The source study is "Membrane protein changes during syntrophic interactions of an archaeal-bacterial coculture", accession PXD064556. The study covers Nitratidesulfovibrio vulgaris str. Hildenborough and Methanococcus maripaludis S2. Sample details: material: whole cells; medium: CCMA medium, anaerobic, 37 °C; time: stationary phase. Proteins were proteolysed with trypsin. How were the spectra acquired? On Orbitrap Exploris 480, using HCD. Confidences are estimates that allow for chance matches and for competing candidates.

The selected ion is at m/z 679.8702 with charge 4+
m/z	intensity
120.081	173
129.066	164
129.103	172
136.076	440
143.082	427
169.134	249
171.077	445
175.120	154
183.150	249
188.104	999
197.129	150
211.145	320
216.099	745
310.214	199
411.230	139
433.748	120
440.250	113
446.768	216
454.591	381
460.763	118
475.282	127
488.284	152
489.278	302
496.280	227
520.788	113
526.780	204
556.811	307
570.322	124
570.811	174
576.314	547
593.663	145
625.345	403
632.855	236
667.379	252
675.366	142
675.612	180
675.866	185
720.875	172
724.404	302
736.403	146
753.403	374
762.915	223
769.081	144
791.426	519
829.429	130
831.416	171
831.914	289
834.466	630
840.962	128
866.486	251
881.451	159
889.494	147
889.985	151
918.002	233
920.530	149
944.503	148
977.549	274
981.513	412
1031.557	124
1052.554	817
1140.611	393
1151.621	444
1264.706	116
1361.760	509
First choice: NTPVDKGGIGPVGYPLVADIQHELAR
Posterior probability: 99%
Modifications: none | Precursor mass error: +6.4 ppm | Share of listed intensity explained: 66% | Bond coverage: 18 of 25 | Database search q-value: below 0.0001 | Precursor neutral mass: 2715.452 Da | Residues the ladder does not order: N1-T2, P3-V4, D5-K6, G7-I9, E23-A25
Fragment annotation:
m/z 188.104: a2
m/z 1052.554: y9
m/z 216.099: b2
m/z 834.466: y24^3
m/z 576.314: y10^2
m/z 791.426: y14^2
m/z 1361.760: y12
m/z 1151.621: y10
m/z 136.076: immonium Y
m/z 981.513: y8
m/z 625.345: y5
m/z 454.591: y12^3
m/z 753.403: y6
m/z 211.145: internal-PL
m/z 866.486: y7
m/z 169.134: internal-PV-CO
m/z 183.150: internal-PL-CO
m/z 632.855: y11^2
m/z 918.002: y17^2
m/z 496.280: internal-PLVAD
m/z 762.915: y13^2
m/z 526.780: y9^2
m/z 310.214: internal-PLV
m/z 675.866: prec-NH3^4 M+1
m/z 675.612: prec-NH3^4
m/z 175.120: y1
m/z 488.284: y4
m/z 197.129: internal-PV
m/z 889.494: y16^2
m/z 769.081: y22^3
m/z 675.366: prec-H2O^4
m/z 840.962: y15^2
m/z 1031.557: y20^2
m/z 433.748: y7^2
m/z 1264.706: y11
m/z 440.250: internal-PVDK